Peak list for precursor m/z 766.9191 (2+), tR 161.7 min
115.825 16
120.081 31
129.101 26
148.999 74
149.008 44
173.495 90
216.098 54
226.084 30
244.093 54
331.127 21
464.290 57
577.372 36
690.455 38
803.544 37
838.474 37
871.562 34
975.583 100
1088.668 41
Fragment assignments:
- 464.290: y4
- 577.372: y5
- 690.455: y6
- 803.544: y7
- 975.583: y9
- 1088.668: y10
- 244.093: b2
- 331.127: b3
- 129.101: y1-H2O
- 226.084: b2-H2O
- 216.098: a2
- 120.081: immonium F
ID: NESNLGDLLLGFLK
Reliability: very high, 99%
Mods: none
Formula: C69H113N17O22
Mass error: -0.6 ppm
Share of listed intensity explained: 64%
Backbone bonds with an ion: 8 of 13
Source protein: Poly(A) RNA polymerase GLD2 (TENT2, Q6PIY7)
Protein positions: 383-396
Organism: Homo sapiens
Neutral mass: 1531.824 Da
Residues the ladder does not order: N1-E2, G6-D7, G11-K14

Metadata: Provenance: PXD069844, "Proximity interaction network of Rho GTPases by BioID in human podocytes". The sample originates from Homo sapiens. Sample details: material: immortalized podocytes, streptavidin pulldown. Proteolysis: trypsin. Mass spectrometer used: Orbitrap Fusion.